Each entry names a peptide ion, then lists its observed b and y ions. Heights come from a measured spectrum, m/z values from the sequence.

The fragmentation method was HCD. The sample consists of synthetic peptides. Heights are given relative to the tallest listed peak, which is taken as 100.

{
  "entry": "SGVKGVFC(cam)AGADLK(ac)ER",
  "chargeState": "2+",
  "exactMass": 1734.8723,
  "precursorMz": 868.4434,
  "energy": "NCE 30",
  "mz": [175.119, 244.129, 304.162, 372.224, 429.246, 474.267, 528.314, 587.351, 675.382, 746.882, 773.415, 796.417, 830.437, 901.474, 906.450, 1061.504, 1208.573, 1307.641, 1364.663],
  "abundance": [22, 14, 6, 7, 32, 7, 44, 42, 22, 66, 7, 7, 38, 37, 9, 50, 100, 20, 84],
  "ann": ["y1", "b3", "y2", "b4", "b5", "y3", "b6", "y4", "b7", "y13++", "y6", "y14++", "y7", "y8", "b9", "y9", "y10", "y11", "y12"]
}

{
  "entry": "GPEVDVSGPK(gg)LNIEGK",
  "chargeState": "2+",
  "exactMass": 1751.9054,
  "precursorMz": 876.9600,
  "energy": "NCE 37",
  "mz": [147.113, 155.081, 204.134, 284.124, 333.177, 383.193, 446.261, 498.219, 506.793, 535.304, 560.304, 578.820, 673.388, 684.320, 915.526, 1012.579, 1069.600, 1156.632, 1255.700, 1370.727, 1469.796],
  "abundance": [6, 56, 24, 100, 18, 9, 10, 22, 6, 3, 34, 2, 23, 3, 4, 23, 29, 34, 10, 11, 3],
  "ann": ["y1", "b2", "y2", "b3", "y3", "b4", "y4", "b5", "y8++", "y9++", "y5", "y10++", "y6", "b7", "y7", "y8", "y9", "y10", "y11", "y12", "y13"]
}

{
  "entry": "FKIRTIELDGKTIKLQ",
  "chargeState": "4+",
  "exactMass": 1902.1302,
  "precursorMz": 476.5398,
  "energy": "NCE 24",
  "mz": [147.076, 276.171, 301.697, 388.255, 394.255, 501.340, 543.330, 558.824, 586.028, 586.361, 587.335, 602.387, 651.382],
  "abundance": [15, 8, 8, 8, 100, 15, 92, 92, 46, 38, 8, 23, 15],
  "ann": ["y1", "b2", "y5++", "y3", "y7++", "y4", "y14+++", "b9++", "y15+++", "b15+++", "b10++", "y5", "b11++"]
}

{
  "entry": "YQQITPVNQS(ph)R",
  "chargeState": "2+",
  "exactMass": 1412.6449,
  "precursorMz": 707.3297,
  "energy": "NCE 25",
  "mz": [292.129, 390.674, 420.188, 533.272, 561.769, 584.219, 634.320, 780.340, 881.388, 994.472, 1122.530],
  "abundance": [71, 8, 60, 33, 11, 8, 28, 100, 74, 35, 19],
  "ann": ["b2", "y6++", "b3", "b4", "y9++", "y4", "b5", "y6", "y7", "y8", "y9"]
}

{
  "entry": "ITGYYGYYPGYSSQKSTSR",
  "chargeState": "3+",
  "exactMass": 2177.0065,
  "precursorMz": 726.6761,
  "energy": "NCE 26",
  "mz": [215.139, 272.160, 363.199, 435.224, 440.728, 450.231, 522.259, 550.770, 578.326, 598.287, 599.297, 655.309, 680.828, 706.384, 762.360, 790.871, 793.416, 818.372, 872.402, 880.448, 953.934, 981.435, 982.445, 1032.969, 1043.512, 1100.533, 1197.586, 1360.649, 1580.734],
  "abundance": [34, 8, 2, 10, 1, 5, 1, 3, 3, 5, 78, 2, 44, 1, 17, 89, 3, 2, 100, 8, 15, 1, 90, 32, 2, 5, 52, 7, 2],
  "ann": ["b2", "b3", "y3", "b4", "y8++", "y4", "y9++", "y10++", "y5", "b5", "y11++", "b6", "y12++", "y6", "y13++", "y14++", "y7", "b7", "y15++", "y8", "y16++", "b8", "y17++", "y18++", "y9", "y10", "y11", "y12", "y14"]
}